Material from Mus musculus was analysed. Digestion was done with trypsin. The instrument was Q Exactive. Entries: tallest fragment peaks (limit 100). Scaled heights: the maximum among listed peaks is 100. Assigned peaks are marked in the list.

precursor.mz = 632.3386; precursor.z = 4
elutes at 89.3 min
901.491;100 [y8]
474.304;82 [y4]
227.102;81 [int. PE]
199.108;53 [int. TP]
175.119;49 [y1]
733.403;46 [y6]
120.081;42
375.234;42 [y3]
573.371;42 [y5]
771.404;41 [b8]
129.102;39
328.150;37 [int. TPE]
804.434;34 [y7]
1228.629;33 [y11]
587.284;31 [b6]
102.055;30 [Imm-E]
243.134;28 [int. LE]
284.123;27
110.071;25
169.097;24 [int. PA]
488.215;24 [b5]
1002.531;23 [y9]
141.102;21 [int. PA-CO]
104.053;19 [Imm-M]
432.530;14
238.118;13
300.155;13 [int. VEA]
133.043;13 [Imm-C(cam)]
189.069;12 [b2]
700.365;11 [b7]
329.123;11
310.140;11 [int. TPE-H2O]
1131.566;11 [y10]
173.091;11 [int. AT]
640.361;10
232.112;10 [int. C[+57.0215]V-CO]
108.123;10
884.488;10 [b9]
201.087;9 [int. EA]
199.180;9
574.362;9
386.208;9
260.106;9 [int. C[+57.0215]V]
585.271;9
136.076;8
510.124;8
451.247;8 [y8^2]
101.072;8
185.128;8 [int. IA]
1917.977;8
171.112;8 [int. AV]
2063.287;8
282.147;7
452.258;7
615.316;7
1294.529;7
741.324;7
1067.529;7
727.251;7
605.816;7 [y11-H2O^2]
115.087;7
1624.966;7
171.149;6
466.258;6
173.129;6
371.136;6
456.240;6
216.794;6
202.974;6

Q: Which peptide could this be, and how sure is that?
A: MGVEAVIALLEATPETPAC[+57.0215]VVSLR, 0.99

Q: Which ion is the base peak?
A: It is y8 at m/z 901.491: the last 8 residues (PACVVSLR), charge 1+.

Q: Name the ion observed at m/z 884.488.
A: m/z 884.488 is due to b9, that is, the first 9 residues (MGVEAVIAL), charge 1+.